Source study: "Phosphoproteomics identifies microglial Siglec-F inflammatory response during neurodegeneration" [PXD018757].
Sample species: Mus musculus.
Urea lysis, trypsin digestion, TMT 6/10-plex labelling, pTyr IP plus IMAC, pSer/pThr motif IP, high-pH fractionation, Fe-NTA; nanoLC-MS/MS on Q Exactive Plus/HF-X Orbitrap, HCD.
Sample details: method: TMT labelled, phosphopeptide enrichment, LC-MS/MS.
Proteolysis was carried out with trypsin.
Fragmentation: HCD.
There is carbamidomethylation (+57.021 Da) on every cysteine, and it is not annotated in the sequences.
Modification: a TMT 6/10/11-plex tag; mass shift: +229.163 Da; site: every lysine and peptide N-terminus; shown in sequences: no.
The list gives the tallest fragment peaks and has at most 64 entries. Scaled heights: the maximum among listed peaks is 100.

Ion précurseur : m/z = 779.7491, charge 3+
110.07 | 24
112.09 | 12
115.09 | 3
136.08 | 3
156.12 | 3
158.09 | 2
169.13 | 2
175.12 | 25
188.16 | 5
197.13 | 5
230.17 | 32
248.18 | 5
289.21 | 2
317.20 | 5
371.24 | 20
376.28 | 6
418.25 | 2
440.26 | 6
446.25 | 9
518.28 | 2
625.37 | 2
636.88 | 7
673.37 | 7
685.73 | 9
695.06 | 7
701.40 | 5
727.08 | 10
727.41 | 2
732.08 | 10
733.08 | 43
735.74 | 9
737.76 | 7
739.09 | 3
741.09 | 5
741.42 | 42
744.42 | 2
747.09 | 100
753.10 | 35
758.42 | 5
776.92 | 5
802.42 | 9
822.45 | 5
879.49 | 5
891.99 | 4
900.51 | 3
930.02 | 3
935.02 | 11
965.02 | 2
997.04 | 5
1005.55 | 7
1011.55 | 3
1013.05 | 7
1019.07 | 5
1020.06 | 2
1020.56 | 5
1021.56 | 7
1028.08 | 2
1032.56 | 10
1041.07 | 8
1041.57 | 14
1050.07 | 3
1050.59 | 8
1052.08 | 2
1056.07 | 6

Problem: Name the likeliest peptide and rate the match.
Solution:
  SELNEIKENQRS(ph)PVR, 0.99

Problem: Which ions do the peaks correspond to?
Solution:
| m/z | ion |
|---|---|
| 175.12 | y1 |
| 371.24 | y3 |
| 317.20 | b1 |
| 446.25 | b2 |
| 673.37 | b4 |
| 802.42 | b5 |
| 636.88 | b7^2 |
| 701.40 | b8^2 |
| 758.42 | b9^2 |
| 822.45 | b10^2 |
| 900.51 | b11^2 |
| 158.09 | y1-NH3 |
| 440.26 | y4-H3PO4 |
| 891.99 | b11-NH3^2 |
| 935.02 | b12-H3PO4^2 |
| 289.21 | a1 |
| 418.25 | a2 |
| 747.09 | prec-H3PO4^3 |
| 112.09 | immonium R-NH3 |
| 230.17 | whole tag |

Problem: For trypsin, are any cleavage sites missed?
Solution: 2, C-terminal to K7 and R11.

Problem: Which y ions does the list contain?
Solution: y1 and y3.

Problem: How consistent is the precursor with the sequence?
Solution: We calculate m/z 779.7491, so the error is 0.0 ppm.

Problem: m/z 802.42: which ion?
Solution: m/z 802.42 = b5; the first 5 residues (SELNE), charge 1+.